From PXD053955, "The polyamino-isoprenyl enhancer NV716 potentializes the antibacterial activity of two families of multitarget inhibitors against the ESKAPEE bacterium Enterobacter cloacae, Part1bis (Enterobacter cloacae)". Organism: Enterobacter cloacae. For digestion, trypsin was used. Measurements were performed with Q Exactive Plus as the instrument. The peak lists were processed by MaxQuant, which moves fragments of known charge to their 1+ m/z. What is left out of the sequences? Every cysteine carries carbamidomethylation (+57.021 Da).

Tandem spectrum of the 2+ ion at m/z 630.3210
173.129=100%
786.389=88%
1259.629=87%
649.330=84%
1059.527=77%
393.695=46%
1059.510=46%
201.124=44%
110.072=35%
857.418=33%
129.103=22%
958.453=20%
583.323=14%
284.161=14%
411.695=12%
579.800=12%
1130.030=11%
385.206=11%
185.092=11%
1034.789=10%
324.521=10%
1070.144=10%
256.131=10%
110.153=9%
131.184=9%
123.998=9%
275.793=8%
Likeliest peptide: TVTTAHGTTNTR
Confidence in the match: 99%
Competing matches: none found
Calculated mass: 1258.6266 Da | Error: +0.7 ppm | Explained intensity: 74% | Cleavages seen: 6 of 11 | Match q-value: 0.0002 | Protein: PAAR domain-containing protein (HWQ14_21725, A0A7H8UN48) | Residues: 1105-1116 | Organism: Enterobacter cloacae
Marked peaks:
ion	m/z
imm(H)	110.072
a2+	173.129
b2+	201.124
b3-H2O+	284.161
b4-H2O+	385.206
y7++	393.695
y11++	579.800
y6+	649.330
y7+	786.389
y8+	857.418
y9+	958.453
y10+	1059.510
precursor+	1259.629